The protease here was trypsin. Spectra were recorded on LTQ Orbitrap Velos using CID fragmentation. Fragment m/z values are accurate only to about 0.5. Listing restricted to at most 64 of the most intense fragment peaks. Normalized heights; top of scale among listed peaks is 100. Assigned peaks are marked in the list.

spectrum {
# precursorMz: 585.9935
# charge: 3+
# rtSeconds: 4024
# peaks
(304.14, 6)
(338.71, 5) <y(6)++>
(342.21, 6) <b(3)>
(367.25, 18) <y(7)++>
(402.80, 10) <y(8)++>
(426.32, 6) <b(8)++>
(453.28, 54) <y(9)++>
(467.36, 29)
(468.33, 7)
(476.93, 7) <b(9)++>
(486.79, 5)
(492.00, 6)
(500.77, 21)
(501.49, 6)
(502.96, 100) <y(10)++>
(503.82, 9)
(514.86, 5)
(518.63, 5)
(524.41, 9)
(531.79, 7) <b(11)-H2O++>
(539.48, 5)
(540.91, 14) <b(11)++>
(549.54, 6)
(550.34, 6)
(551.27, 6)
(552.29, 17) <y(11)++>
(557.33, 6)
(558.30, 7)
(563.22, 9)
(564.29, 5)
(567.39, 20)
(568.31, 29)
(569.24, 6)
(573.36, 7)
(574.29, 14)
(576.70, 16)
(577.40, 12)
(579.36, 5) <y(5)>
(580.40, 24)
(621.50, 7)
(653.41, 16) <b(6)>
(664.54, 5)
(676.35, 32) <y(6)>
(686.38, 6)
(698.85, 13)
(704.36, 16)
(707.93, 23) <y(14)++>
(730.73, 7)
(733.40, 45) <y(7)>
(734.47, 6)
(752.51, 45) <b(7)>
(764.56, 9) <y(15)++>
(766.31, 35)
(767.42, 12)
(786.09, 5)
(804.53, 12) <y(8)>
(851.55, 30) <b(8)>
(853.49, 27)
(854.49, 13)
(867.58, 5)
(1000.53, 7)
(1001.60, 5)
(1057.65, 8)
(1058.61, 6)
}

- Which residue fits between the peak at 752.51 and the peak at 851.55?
  The step is 99.04; valine (V) has residue mass 99.07 and matches it.

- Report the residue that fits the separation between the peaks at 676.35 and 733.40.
  Spacing 57.05 -> glycine (G), residue mass 57.02.

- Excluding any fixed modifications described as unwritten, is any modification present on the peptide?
  Yes; oxidation on M13.

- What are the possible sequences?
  {"LDIPTIVVTAGPM[+15.9949]LSGR": 0.99}

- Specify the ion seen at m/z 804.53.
  Assignment for m/z 804.53: y(8), i.e. the last 8 residues (AGPMLSGR), charge 1+.

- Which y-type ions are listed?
  y5, y6, y7, y8, y9, y10, y11, y14 and y15.

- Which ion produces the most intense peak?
  Peak at m/z 502.96, assigned y(10)++: the last 10 residues (VTAGPMLSGR), charge 2+.

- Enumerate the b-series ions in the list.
  b3, b6, b7, b8, b9 and b11.